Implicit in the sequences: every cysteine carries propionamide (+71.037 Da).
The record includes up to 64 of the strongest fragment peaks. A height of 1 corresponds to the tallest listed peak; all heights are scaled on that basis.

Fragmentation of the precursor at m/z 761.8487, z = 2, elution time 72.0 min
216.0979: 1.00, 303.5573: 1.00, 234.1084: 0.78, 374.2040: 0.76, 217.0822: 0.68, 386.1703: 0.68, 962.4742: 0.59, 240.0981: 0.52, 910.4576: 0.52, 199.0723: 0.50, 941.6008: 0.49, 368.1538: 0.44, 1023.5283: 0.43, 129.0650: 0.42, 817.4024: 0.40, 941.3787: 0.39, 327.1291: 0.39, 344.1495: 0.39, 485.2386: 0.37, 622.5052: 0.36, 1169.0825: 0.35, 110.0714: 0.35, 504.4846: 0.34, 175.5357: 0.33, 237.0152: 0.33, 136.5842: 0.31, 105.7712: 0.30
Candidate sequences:
1) DTQPYLVDDLEQS (prob. 0.90)
Modified residues: none | Chemical formula: C65H99N15O27 | Mass error: -0.4 ppm | Share of listed intensity explained: 28% | Cleavages seen: 3 of 12 | Protein match: Apoptosis-associated speck-like protein containing a CARD (PYCARD, Q8HXK9) | Position in protein: 183-195 | Residues the ladder does not order: D1-T2, Q3-V7, D8-E11, Q12-S13
Matched peaks:
* 234.1084 = y2
* 217.0822 = b2
* 817.4024 = b7
* 216.0979 = y2-H2O
* 199.0723 = b2-H2O
* 327.1291 = b3-H2O

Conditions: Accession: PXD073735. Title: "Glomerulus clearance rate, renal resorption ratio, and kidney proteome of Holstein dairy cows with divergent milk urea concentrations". Species: Bos taurus. Sample conditions: strain: German Holstein; material: kidney cortex and medulla; medium: total mixed ration, 15% crude protein. The protease here was trypsin. The experiment used Q Exactive HF as its mass spectrometer.